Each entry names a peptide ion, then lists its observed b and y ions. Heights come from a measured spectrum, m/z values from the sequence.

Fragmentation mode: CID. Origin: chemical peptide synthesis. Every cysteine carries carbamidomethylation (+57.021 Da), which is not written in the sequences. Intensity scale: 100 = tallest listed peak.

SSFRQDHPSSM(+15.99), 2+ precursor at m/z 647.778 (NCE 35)
```text
253.085[10] "y2+"
322.140[2] "b3+"
340.117[2] "y3+"
429.696[4] "b7++"
437.170[64] "y4+"
478.241[7] "b4+"
487.211[1] "y8++"
521.739[7] "b9++"
560.746[2] "y9++"
565.255[18] "b10++"
574.229[10] "y5+"
604.262[3] "y10++"
606.299[7] "b5+"
721.326[26] "b6+"
858.385[100] "b7+"
```

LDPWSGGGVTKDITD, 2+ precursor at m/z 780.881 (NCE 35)
```text
235.092[3] "y2+"
463.203[1] "y4+"
512.250[2] "b4+"
549.783[3] "b11++"
591.298[7] "y5+"
599.282[4] "b5+"
607.296[9] "b12++"
656.304[3] "b6+"
663.838[24] "b13++"
666.825[100] "y13++"
692.346[8] "y6+"
713.325[5] "b7+"
714.362[39] "b14++"
724.339[3] "y14++"
848.436[2] "y8+"
869.415[7] "b9+"
905.457[3] "y9+"
962.479[7] "y10+"
970.463[3] "b10+"
1049.511[8] "y11+"
1098.558[6] "b11+"
1213.585[5] "b12+"
1326.669[20] "b13+"
1332.643[1] "y13+"
```

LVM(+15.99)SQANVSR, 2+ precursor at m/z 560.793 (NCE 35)
```text
175.119[4] "y1+"
213.160[12] "b2+"
262.151[27] "y2+"
360.195[26] "b3+"
361.219[16] "y3+"
447.227[4] "b4+"
454.716[100] "y8++"
475.262[25] "y4+"
504.251[15] "y9++"
546.299[52] "y5+"
575.286[16] "b5+"
646.323[10] "b6+"
674.358[17] "y6+"
760.366[5] "b7+"
761.390[63] "y7+"
859.434[14] "b8+"
908.425[48] "y8+"
946.466[3] "b9+"
```